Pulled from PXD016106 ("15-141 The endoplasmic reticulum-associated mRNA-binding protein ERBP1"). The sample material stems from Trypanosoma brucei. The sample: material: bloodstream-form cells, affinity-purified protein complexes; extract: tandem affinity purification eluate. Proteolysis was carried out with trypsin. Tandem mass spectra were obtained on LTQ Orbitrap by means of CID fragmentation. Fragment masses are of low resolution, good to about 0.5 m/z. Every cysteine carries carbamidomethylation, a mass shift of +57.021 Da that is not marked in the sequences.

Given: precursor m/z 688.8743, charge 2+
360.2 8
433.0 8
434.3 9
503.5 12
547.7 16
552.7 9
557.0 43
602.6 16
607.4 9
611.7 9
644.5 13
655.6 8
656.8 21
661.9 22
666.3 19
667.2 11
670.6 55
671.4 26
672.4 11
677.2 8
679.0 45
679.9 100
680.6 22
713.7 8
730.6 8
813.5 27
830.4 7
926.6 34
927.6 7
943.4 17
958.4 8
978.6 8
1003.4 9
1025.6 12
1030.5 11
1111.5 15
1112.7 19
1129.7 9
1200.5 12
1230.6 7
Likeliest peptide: YTSVIEHLSVTK
Confidence in the match: 0.99
Formula: C62H101N15O20 | Monoisotopic mass: 1375.7347 Da | Error: -0.5 ppm | Matched intensity: 48% | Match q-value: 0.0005 | Source protein: Uncharacterized protein (Tb06.30P15.340, Q586I0) | Position in protein: 353-364 | Residues whose order the peaks leave open: E6-H7
Labelled peaks: 434.3 = y4 | 557.0 = y10++ | 607.4 = y11++ | 666.3 = y6-H2O | 679.9 = prec-H2O++ | 813.5 = y7 | 830.4 = b7 | 926.6 = y8 | 927.6 = y8 13C | 943.4 = b8 | 1025.6 = y9 | 1030.5 = b9 | 1111.5 = b10-H2O | 1112.7 = y10 | 1129.7 = b10 | 1230.6 = b11